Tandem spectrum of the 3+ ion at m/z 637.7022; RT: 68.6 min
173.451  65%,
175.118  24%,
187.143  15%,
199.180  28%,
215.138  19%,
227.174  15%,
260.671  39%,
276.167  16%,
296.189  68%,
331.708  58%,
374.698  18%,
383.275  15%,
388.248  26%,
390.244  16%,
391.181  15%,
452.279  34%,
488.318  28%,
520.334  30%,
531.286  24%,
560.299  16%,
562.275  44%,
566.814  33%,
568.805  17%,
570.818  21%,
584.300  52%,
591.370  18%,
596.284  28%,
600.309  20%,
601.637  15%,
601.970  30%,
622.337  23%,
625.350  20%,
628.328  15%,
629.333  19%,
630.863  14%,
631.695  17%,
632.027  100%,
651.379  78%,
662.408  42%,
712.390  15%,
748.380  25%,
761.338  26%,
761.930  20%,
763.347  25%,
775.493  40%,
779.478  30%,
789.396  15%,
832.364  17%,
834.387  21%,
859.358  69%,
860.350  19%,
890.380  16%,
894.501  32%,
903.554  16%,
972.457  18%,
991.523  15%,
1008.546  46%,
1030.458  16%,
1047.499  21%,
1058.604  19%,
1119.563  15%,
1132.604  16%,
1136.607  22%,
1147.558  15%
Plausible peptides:
  RIIHAALQNDKYVLTR (0.99)
Molecular formula: C85H143N27O23; Theoretical neutral mass: 1910.0850 Da; Intensity explained: 60%; Cleavages seen: 13 of 15; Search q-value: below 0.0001; Protein match: RNA-binding protein KhpB (khpB, C0CT08); Order taken from the database: R1-I3
Assigned peaks: 175.118 (y(1)+) | 187.143 (internal LT-CO) | 199.180 (internal II-CO) | 215.138 (internal LT) | 227.174 (internal II) | 260.671 (b(4)++) | 276.167 (y(2)+) | 296.189 (b(5)++) | 331.708 (b(6)++) | 383.275 (b(3)+) | 388.248 (b(7)++) | 390.244 (y(6)++) | 452.279 (b(8)++) | 488.318 (y(4)+) | 520.334 (b(4)+) | 560.299 (y(9)-NH3++) | 566.814 (b(10)++) | 568.805 (y(9)++) | 591.370 (b(5)+) | 625.350 (y(10)++) | 630.863 (b(11)++) | 631.695 (prec-H2O+++) | 632.027 (prec-NH3+++) | 651.379 (y(5)+) | 662.408 (b(6)+) | 712.390 (b(12)++) | 761.930 (b(13)++) | 775.493 (b(7)+) | 779.478 (y(6)+) | 894.501 (y(7)+) | 903.554 (b(8)+) | 991.523 (y(8)-NH3+) | 1008.546 (y(8)+) | 1119.563 (y(9)-NH3+) | 1132.604 (b(10)+) | 1136.607 (y(9)+)

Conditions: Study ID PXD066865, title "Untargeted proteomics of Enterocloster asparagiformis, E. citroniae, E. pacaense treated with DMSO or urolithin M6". Cleaved with trypsin. Data acquired on Orbitrap Fusion.